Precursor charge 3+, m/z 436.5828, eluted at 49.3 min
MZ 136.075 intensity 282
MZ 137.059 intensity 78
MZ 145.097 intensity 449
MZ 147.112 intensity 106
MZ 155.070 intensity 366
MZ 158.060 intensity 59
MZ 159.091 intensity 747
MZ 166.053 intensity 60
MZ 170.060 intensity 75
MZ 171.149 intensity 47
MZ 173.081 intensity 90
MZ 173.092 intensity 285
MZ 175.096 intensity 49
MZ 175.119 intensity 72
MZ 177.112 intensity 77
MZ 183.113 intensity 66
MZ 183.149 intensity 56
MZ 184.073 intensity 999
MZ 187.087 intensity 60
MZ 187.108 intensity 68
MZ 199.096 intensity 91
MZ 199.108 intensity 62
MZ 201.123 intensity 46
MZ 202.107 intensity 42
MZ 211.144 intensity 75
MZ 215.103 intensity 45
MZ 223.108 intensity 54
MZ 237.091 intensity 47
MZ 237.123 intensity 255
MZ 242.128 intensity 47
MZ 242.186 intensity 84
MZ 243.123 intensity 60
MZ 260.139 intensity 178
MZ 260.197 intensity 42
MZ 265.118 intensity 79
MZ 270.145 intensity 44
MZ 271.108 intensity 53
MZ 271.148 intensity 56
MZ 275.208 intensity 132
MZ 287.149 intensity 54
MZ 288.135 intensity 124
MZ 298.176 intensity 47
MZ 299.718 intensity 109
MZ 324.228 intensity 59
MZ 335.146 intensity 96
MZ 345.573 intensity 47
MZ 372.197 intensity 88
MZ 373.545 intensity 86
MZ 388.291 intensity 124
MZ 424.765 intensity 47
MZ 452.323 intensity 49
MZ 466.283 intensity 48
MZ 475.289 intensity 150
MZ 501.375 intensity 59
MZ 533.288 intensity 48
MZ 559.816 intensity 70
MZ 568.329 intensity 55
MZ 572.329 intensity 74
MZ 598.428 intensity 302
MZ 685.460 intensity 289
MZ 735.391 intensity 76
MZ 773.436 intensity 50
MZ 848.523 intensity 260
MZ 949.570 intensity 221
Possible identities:
1. ATWTYSPLLKK, confident
Molecular formula: C63H98N14O16 | Theoretical neutral mass: 1306.7285 Da | Precursor error: -1.5 ppm | Explained intensity: 58% | Bonds covered: 9 of 10 | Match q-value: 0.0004 | Source protein: Tumor protein p73 (TP73, O15350) | Position in protein: 140-150 | Organism: Homo sapiens | Order taken from the database: A1-T2
Marked peaks:
y(1)	147.11
y(2)	275.21
y(3)	388.29
y(4)	501.38
y(5)	598.43
y(5)^2	299.72
y(6)	685.46
y(7)	848.52
y(7)^2	424.77
y(8)	949.57
y(8)^2	475.29
y(9)^2	568.33
b(2)	173.09
y(8)-H2O^2	466.28
y(9)-NH3^2	559.82
a(2)	145.10
internal PL-CO	183.15
internal PL	211.14
internal TY-CO	237.12
internal LK	242.19
internal TW-CO	260.14
internal TY	265.12
internal TW	288.14
internal SPL	298.18
internal PLL	324.23
internal PLLK	452.32
imm. Y	136.08
imm. W	159.09

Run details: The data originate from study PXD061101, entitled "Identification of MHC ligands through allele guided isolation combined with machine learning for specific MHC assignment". Biological source: Homo sapiens. The spectra come from peptides that were not subjected to protease digestion. For these measurements the instrument was Q Exactive and fragmentation was done by HCD.